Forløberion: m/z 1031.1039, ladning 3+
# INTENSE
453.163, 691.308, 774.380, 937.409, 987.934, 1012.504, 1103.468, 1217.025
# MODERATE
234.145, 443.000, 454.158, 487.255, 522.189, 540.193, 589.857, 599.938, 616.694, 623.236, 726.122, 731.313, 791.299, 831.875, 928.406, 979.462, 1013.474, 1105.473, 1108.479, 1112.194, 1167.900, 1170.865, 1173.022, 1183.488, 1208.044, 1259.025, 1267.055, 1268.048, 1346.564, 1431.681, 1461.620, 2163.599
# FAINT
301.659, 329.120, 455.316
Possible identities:
- EPEDSTSNQQTPDSIDKDGPEEPC(+57.02)AESK selected as M+1 [very likely]
Modifications: carbamidomethylation on C24; Formula: C123H192N34O57S; Calculated monoisotopic mass: 3089.2891 Da; Share of listed intensity explained: 47%; Bond coverage: 8 of 27; Protein: Neurabin-1 (PPP1R9A, Q9ULJ8); Protein positions: 302-329; Protein's organism: Homo sapiens; Observed mass: 3090.290 Da (M+1 peak); Order not shown by the fragments: E1-S5, T6-S7, N8-Q10, P12-I15, D16-D18, G19-E22, P23-E26, S27-K28
Fragment assignments: 234.145 is y2+; 691.308 is y6+; 1103.468 is y10+; 1461.620 is y13+; 731.313 is y13++; 937.409 is y17++; 987.934 is y18++; 1173.022 is y21++; 1267.055 is y23++; 453.163 is b4-H2O+; 540.193 is b5-H2O+

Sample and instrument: The origin of the sample is Homo sapiens. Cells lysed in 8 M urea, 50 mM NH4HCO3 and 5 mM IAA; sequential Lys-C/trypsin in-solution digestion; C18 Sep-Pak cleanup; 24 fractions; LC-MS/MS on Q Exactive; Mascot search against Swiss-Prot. Conditions of this sample: run type: fraction series; strain: Hep3B; material: cells; health: hepatocellular carcinoma; method: Q Exactive, data-dependent LC-MS/MS; fraction: fraction 12. Ion dissociation was performed by HCD.